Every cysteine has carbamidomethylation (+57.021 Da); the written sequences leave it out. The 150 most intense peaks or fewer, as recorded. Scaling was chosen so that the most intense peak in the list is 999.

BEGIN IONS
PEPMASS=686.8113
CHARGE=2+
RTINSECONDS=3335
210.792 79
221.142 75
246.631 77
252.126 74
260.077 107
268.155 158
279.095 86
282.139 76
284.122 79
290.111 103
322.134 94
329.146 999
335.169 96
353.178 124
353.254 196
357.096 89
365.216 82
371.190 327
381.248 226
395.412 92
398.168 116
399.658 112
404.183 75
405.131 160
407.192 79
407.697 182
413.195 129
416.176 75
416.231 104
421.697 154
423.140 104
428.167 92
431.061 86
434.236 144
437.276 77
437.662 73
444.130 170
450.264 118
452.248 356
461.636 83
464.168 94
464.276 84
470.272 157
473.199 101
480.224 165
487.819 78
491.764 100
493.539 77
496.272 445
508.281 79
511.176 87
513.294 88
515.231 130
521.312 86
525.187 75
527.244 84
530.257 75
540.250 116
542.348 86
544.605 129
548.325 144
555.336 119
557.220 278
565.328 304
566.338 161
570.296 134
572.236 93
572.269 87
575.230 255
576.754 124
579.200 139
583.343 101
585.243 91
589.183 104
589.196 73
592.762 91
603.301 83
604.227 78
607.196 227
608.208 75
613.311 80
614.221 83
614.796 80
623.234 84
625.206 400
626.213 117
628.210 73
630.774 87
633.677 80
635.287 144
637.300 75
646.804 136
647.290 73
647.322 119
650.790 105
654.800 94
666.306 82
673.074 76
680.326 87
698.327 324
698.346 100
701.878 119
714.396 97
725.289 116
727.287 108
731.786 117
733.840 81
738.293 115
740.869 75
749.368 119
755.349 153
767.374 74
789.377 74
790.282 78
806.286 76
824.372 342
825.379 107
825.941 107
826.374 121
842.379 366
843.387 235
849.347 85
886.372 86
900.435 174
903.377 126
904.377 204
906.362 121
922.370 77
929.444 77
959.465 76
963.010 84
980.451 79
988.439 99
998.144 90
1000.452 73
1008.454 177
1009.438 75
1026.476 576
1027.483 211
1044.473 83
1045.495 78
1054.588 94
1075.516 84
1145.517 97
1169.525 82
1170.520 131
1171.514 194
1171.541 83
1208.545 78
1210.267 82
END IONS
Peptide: TTPAVLDSDGSYF [high, 99%]
Calculated monoisotopic mass: 1371.6194 Da
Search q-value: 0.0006
Measured neutral mass: 1371.608 Da
Peptide ends: one end was not made by the enzyme
Explained peaks:
mz,ion
282.139,b3-18
329.146,y2
353.178,b4-18
371.190,b4
381.248,internal PAVL
398.168,y3-18
416.176,y3
452.248,b5-18
473.199,y4
496.272,internal PAVLD
565.328,b6-18
583.343,b6
767.374,b8-18
790.282,y7
900.435,b9
903.377,y8
1026.476,b11-18
1027.483,b11-18+i
1044.473,b11
1170.520,y11

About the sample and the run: The sample originates from Homo sapiens. The study asks which C-terminal tail residues of glucagon-family class B1 GPCRs (GCGR, GIPR, GLP-1R) become phosphorylated after agonist stimulation. In this bottom-up dataset, HEK293-derived cells transiently expressing FLAG-tagged GCGR or GIPR were stimulated for 10 min with 1 µM native peptide agonist or DMSO vehicle. In a further GCGR experiment, cells were treated with a biotinylated agonist or antagonist and the receptor was enriched on streptavidin. Receptors were immunoprecipitated or enriched and digested with trypsin for phosphopeptide quantification. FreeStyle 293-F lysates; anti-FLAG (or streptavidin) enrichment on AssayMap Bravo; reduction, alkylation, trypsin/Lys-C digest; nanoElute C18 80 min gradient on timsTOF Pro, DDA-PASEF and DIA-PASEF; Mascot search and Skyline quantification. Recorded for this sample: strain: FreeStyle 293-F; material: cells; treatment: vehicle (DMSO); time: 10 min. Enzymatic digestion was performed using trypsin.